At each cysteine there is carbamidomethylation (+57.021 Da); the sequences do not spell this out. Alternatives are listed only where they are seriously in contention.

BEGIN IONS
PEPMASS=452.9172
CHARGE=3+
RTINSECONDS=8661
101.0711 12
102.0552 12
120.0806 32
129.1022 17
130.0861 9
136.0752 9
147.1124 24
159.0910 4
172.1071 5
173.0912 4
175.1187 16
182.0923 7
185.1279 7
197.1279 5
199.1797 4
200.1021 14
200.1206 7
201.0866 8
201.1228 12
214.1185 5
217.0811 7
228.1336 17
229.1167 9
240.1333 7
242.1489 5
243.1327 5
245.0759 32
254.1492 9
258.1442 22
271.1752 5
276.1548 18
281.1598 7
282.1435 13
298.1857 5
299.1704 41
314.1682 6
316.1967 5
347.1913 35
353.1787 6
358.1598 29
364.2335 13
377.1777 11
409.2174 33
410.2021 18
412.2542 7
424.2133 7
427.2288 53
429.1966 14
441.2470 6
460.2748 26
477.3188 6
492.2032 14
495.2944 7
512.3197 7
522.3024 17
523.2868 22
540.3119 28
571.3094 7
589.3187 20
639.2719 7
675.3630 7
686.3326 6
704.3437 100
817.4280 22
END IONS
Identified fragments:
704.34,y6
427.23,b4
299.17,b3
347.19,y3
409.22,y7^2
245.08,int DE
358.16,int LDE
540.31,b5
460.27,y4
147.11,y1
258.14,y2-H2O
817.43,y7
523.29,b5-NH3
589.32,y5
410.20,b4-NH3
276.15,y2
129.10,y1-H2O
228.13,int VQ
522.30,b5-H2O
429.20,int DELA
200.10,b2
282.14,b3-NH3
201.12,int LD-CO
101.07,a1
102.06,immonium E
130.09,y1-NH3
229.12,int LD
201.09,int AE
217.08,int DE-CO
182.09,b2-H2O
571.31,y5-H2O
185.13,int LA
412.25,int AVQI
512.32,a5
281.16,b3-H2O
314.17,int ELA
686.33,y6-H2O
242.15,int QI
243.13,int EL
172.11,a2
271.18,a3
173.09,int AE-CO
Suggested sequence: QAVQILDELAEK
Confidence: very high
Calculated mass: 1355.7296 Da
Error: +0.1 ppm
Share of listed intensity explained: 80%
Bonds covered: 10 of 11
Measured neutral mass: 1355.730 Da
Order not shown by the fragments: Q1-A2

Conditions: The sample was taken from Homo sapiens. Conditions of this sample: material: colorectal tissue, microdissected cells (FFPE); clinical group: cancer. Peptides were generated by digestion with trypsin. Fragment ions were generated by HCD.